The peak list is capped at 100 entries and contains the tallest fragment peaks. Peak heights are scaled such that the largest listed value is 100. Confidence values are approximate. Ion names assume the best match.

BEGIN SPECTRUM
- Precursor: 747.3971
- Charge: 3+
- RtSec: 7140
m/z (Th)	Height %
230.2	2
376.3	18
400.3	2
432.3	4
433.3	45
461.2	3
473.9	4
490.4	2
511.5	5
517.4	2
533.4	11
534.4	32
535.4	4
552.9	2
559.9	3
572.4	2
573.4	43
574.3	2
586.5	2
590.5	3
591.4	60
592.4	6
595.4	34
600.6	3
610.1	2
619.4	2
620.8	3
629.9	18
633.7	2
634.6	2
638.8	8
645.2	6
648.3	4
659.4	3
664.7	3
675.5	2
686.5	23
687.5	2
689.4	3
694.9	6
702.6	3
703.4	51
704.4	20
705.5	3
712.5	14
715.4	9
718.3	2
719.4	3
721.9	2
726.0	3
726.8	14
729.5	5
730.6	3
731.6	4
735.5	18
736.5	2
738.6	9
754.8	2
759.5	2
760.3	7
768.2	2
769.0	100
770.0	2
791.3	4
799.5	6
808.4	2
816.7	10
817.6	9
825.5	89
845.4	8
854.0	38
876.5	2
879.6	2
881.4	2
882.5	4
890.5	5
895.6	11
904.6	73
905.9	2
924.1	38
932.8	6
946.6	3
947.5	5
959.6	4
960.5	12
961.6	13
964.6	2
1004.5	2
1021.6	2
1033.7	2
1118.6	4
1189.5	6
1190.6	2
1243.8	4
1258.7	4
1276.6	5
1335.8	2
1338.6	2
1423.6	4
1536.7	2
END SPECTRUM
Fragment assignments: y1+ at 376.3, y2+ at 433.3, y3+ at 534.4, y4+ at 591.4, y5+ at 704.4, y6+ at 817.6, y7+ at 964.6, b4+ at 648.3, b6+ at 876.5, b7+ at 947.5, b8+ at 1004.5, b9+ at 1118.6, b9++ at 559.9, b10+ at 1189.5, b10++ at 595.4, b11+ at 1276.6, b12+ at 1423.6, b12++ at 712.5, b13+ at 1536.7, b13++ at 769.0, b14++ at 825.5, b15++ at 854.0, b16++ at 904.6, y4-H2O+ at 573.4, y5-H2O+ at 686.5, y6-H2O+ at 799.5, y7-H2O+ at 946.6, y8-H2O+ at 1033.7, b11-H2O+ at 1258.7, b11-H2O++ at 629.9, b12-H2O++ at 703.4, b14-H2O++ at 816.7, b16-H2O++ at 895.6, b17-H2O++ at 924.1, y3+ iso1 at 535.4, y4+ iso1 at 592.4, y5-H2O+ iso1 at 687.5, y5+ iso1 at 705.5, b10+ iso1 at 1190.6
Matches:
1. (tmt)-ESAMNNAGNASFILGTGK(tmt) - high, 99%
Formula: C90[13C]8H160N24[15N]2O31S
Bonds covered: 13 of 17
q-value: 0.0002
Protein match: Cell division cycle-associated protein 2 (CDCA2, Q69YH5)
Taxon: Homo sapiens
Precursor neutral mass: 2239.169 Da
Order not shown by the fragments: E1-M4

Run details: The specimen is from Homo sapiens. Sample details: run type: fraction series; strain: Jurkat; material: cells; health: T-cell acute lymphoblastic leukemia cell line; time: 4 hours; tmt channels: vehicle (DMSO) x3, ALV1 1 µM, ALV2 1 µM; fraction: 9. Cleaved with trypsin. The spectra come from Orbitrap Fusion Lumos, and fragmentation was by CID. Expect fragment mass errors of up to 0.5 m/z.